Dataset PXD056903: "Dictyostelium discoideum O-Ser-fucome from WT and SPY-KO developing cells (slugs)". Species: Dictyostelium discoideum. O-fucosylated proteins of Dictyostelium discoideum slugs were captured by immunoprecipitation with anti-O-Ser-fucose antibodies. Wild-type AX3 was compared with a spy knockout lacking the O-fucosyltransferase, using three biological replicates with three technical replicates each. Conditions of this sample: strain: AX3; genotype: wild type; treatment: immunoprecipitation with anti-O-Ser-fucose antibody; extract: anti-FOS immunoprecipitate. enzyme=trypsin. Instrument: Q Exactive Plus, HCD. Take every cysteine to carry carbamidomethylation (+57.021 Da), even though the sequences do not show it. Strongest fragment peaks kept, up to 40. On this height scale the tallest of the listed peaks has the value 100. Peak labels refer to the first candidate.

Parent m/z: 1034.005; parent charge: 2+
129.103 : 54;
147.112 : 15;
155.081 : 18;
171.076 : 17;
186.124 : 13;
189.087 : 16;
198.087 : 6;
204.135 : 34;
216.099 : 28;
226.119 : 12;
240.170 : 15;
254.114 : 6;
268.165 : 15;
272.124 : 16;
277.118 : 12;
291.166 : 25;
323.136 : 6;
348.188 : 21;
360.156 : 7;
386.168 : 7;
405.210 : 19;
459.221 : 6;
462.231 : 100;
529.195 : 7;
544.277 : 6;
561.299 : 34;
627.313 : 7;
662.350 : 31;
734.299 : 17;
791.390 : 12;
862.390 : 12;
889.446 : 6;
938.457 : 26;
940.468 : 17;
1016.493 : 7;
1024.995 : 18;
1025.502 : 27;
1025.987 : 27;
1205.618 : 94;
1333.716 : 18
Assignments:
147.112,y1
204.135,y2
291.166,y3
348.188,y4
405.210,y5
462.231,y6
561.299,y7
662.350,y8
791.390,y9
938.457,y10
1205.618,y13
1333.716,y14
889.446,y18^2
189.087,b2
734.299,b7
862.390,b8
129.103,y1-18
186.124,y2-18
544.277,y7-17
171.076,b2-18
272.124,b3-18
386.168,b4-18
1024.995,prec-18^2
155.081,int(PG)
198.087,int(TN-18)
216.099,int(TN)
268.165,int(PGI)
277.118,int(FE)
459.221,int(TNDK)
1025.502,prec-18^2+i
Ranked matches: {"TSTNTNDKPGIFETVGGGSGK": "99%"}
Molecular formula: C86H139N25O34 | Backbone bonds with an ion: 14 of 20 | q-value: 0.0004 | Protein: Uncharacterized protein DDB_G0290685 (DDB_G0290685, Q54G14) | Position in protein: 311-331 | Protein's organism: Dictyostelium discoideum | Residues whose order the peaks leave open: T1-S2, N4-D7, P9-I11